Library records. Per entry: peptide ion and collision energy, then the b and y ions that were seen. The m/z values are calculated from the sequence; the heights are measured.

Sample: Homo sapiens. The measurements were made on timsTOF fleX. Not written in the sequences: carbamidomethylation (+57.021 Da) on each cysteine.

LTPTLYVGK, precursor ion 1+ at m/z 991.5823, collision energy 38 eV
m=312.192 i=0.893 [b3]
m=526.324 i=1.000 [b5]
m=579.350 i=0.108 [y5]
m=680.398 i=0.709 [y6]
m=689.387 i=0.581 [b6]
m=788.455 i=0.570 [b7]
m=845.477 i=0.365 [b8]

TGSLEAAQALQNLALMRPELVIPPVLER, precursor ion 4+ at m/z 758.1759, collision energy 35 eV
m=355.713 i=0.768 [y6++]
m=359.193 i=0.440 [b4]
m=417.246 i=0.476 [y3]
m=488.235 i=0.089 [b5]
m=559.272 i=0.303 [b6]
m=613.367 i=0.435 [y5]
m=630.309 i=0.869 [b7]
m=709.430 i=0.065 [y12++]
m=710.420 i=0.696 [y6]
m=758.368 i=0.452 [b8]
m=774.950 i=0.435 [y13++]
m=823.504 i=0.333 [y7]
m=829.405 i=0.780 [b9]
m=831.492 i=0.488 [y14++]
m=867.011 i=1.000 [y15++]
m=922.572 i=0.149 [y8]
m=923.553 i=0.476 [y16++]
m=942.489 i=0.274 [b10]
m=980.574 i=0.322 [y17++]
m=998.020 i=0.393 [b19++]
m=1044.604 i=0.345 [y18++]
m=1054.562 i=0.524 [b20++]
m=1070.548 i=0.363 [b11]
m=1104.096 i=0.351 [b21++]
m=1160.638 i=0.423 [b22++]
m=1184.591 i=0.339 [b12]
m=1297.675 i=0.315 [b13]

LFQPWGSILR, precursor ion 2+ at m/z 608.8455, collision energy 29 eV
m=389.218 i=0.756 [b3]
m=545.341 i=0.449 [y5]
m=731.420 i=0.359 [y6]
m=828.473 i=1.000 [y7]
m=929.488 i=0.128 [b8]
m=956.531 i=0.346 [y8]
m=1042.572 i=0.628 [b9]